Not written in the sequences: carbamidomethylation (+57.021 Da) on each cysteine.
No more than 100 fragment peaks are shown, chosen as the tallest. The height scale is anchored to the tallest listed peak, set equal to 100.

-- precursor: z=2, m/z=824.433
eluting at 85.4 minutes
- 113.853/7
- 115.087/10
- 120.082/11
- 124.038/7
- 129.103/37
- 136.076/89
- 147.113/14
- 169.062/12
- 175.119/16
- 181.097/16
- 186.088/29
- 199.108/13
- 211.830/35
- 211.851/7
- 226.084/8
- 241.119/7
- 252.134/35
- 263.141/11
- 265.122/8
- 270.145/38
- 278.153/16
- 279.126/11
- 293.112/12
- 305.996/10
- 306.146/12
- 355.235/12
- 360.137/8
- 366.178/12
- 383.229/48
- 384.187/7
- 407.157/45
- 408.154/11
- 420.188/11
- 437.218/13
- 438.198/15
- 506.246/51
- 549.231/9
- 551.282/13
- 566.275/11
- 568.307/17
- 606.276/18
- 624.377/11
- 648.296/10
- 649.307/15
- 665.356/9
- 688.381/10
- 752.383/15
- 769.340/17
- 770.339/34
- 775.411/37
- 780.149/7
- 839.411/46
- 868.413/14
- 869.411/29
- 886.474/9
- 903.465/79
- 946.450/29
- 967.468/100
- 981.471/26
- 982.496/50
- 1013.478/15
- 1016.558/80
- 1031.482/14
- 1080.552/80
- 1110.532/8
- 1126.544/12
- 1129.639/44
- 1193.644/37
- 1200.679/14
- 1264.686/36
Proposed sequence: ANPTALIQSSVMM[Oxidation]LR
Assignment confidence: 55%
Alternative assignments: ANPTALIQSSVM[Oxidation]MLR 45%
Observed mass: 1646.851 Da
Explained peaks (first sequence): 169.062 b2-NH3; 175.119 y1; 186.088 b2; 252.134 internal PTA-H2O; 270.145 internal PTA; 355.235 internal LIQ; 366.178 b4-H2O; 383.229 internal PTAL; 384.187 b4; 437.218 b5-H2O; 438.198 b5-NH3; 551.282 b6-NH3; 566.275 y4; 568.307 b6; 665.356 y5; 688.381 y6-CH4SO; 752.383 y6; 775.411 y7-CH4SO; 839.411 y7; 967.468 y8; 1016.558 y9-CH4SO; 1080.552 y9; 1129.639 y10-CH4SO; 1193.644 y10; 1200.679 y11-CH4SO; 1264.686 y11

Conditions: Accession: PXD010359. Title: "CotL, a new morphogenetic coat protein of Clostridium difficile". The material is from Clostridioides difficile 630. Experimental condition: strain: 630; material: spores; extract: total spore proteins, urea 8 M. Digested with trypsin. Fragment spectra were generated by HCD and measured on Q Exactive HF.